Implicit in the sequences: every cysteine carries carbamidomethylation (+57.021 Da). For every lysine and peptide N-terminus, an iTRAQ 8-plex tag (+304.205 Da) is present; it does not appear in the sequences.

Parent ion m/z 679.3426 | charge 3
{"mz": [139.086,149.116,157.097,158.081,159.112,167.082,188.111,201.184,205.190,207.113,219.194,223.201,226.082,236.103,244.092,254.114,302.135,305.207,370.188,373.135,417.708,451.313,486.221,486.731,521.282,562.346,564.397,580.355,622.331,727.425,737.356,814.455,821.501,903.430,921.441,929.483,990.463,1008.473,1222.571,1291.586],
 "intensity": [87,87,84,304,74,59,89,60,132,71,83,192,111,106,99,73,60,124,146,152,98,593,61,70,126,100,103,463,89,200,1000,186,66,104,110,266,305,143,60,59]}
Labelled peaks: {"y1": 451.31, "y2": 580.36, "y3": 727.43, "y4": 814.46, "y5": 929.48, "b2": 521.28, "b3": 622.33, "b4": 737.36, "b6": 921.44, "b7": 1008.47, "b9": 1222.57, "y2-H2O": 562.35, "b6-H2O": 903.43, "b7-H2O": 990.46, "b10-H2O": 1291.59, "int(SVD)": 302.14}
Possible peptides:
#1 TDTDPSSVDSFEK, 99%
Modifications: only the fixed ones
Molecular formula: C73[13C]14H138N20[15N]2O33
Calculated mass: 2035.0207 Da
Error: -7.2 ppm
Cleavages seen: 10 of 12
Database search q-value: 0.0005
Species: Phaeodactylum tricornutum
Observed mass: 2035.006 Da
Order not fixed by the main ion series: T1-D2, P5-S6

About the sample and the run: Sample from Phaeodactylum tricornutum. Recorded for this sample: material: cells. Protein cleavage by trypsin. MS/MS acquired on LTQ Orbitrap Velos.